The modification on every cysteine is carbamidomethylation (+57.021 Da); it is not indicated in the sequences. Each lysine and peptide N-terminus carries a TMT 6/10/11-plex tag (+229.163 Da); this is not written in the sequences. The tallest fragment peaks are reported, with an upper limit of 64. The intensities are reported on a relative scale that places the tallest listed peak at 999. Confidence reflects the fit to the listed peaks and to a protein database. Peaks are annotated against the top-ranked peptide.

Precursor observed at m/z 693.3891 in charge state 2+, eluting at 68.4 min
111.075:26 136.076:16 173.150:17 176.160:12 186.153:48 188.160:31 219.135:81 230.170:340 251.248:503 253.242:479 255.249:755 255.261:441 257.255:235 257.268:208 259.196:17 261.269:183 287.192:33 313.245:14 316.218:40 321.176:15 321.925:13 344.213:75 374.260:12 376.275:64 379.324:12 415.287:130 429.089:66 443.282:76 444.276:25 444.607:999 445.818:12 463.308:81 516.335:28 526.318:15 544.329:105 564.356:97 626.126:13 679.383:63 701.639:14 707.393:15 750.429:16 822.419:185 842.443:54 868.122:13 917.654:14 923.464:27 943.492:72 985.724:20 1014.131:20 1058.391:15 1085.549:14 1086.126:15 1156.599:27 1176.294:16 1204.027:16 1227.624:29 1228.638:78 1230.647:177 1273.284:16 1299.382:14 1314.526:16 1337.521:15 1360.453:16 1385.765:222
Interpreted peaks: 376.275 is y1 +K, 463.308 is y2 +S, 564.356 is y3 +T, 679.383 is y4 +D, 842.443 is y5 +Y, 943.492 is y6 +T, 287.192 is b1 +G, 344.213 is b2 +G, 443.282 is b3 +V, 544.329 is b4 +T, 707.393 is b5 +Y, 822.419 is b6 +D, 923.464 is b7 +T, 526.318 is b4-18, 259.196 is a1, 316.218 is a2, 415.287 is a3, 516.335 is a4, 1385.765 is precursor, 136.076 is Imm-Y, 230.170 is intact tag
Assignment: GGVTYDTSK (prob. 99%)
PTMs: only the fixed ones | Chemical formula: C55[13C]8H102N12[15N]2O20 | Precursor error: +2.3 ppm | Bond coverage: 8 of 8 | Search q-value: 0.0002 | Protein match: GDP-L-fucose synthase (A0A3Q2DU18) | Residues: 271-279 | Taxon: Cyprinodon variegatus | Precursor neutral mass: 1384.764 Da | Residues the ladder does not order: none

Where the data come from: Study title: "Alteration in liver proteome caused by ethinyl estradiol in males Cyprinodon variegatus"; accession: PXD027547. This sample is of Cyprinodon variegatus origin. Sample details: run type: fraction series; material: liver; sex: male; TMT mix: 5 ethinyl estradiol 100 ng/L pools and 5 solvent control (DMSO) pools; time: 7 days exposure. Enzyme used for proteolysis: trypsin. Mass spectrometer used: LTQ Orbitrap Elite.